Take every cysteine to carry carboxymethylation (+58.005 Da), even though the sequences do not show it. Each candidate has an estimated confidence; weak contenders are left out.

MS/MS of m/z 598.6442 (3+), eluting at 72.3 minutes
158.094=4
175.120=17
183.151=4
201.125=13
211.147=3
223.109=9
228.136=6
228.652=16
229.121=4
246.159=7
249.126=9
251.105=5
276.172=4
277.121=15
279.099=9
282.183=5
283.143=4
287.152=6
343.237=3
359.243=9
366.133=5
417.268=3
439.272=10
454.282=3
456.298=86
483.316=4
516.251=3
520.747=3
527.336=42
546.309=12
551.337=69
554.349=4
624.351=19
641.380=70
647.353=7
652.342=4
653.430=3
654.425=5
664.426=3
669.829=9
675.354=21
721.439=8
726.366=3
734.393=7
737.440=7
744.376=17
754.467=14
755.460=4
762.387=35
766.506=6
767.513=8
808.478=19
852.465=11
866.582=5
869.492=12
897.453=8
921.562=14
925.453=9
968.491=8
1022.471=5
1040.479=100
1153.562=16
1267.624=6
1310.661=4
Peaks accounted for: y1 = 175.120, y2 = 246.159, y3 = 359.243, y4 = 456.298, y4++ = 228.652, y5 = 527.336, y6 = 641.380, y7 = 754.467, y8 = 869.492, b3 = 417.268, b4 = 546.309, b5 = 675.354, b6 = 762.387, b7 = 925.453, b8 = 1040.479, b8++ = 520.747, b9 = 1153.562, b11++ = 669.829, y1-NH3 = 158.094, y4-NH3 = 439.272, y6-NH3 = 624.351, y7-NH3 = 737.440, y8-NH3 = 852.465, b2-NH3 = 287.152, b6-H2O = 744.376, b8-H2O = 1022.471, a6 = 734.393, a7 = 897.453, PL-CO internal = 183.151, DL-CO internal = 201.125, PL internal = 211.147, SY-CO internal = 223.109, LN internal = 228.136, DL internal = 229.121, SY internal = 251.105, YD internal = 279.099, APL internal = 282.183, NAP internal = 283.143, SYD internal = 366.133
Candidates, best first:
- FRLEESYDLNAPLAR (0.99)
Precursor mass error: -0.0 ppm | Backbone bonds with an ion: 12 of 14 | Observed mass: 1792.911 Da | Order taken from the database: F1-L3

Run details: The biological material was derived from Sus scrofa. The sample: material: small intestinal submucosa; treatment: decellularized (commercial). Peptides were generated by digestion with trypsin. MS/MS acquired on Orbitrap Fusion.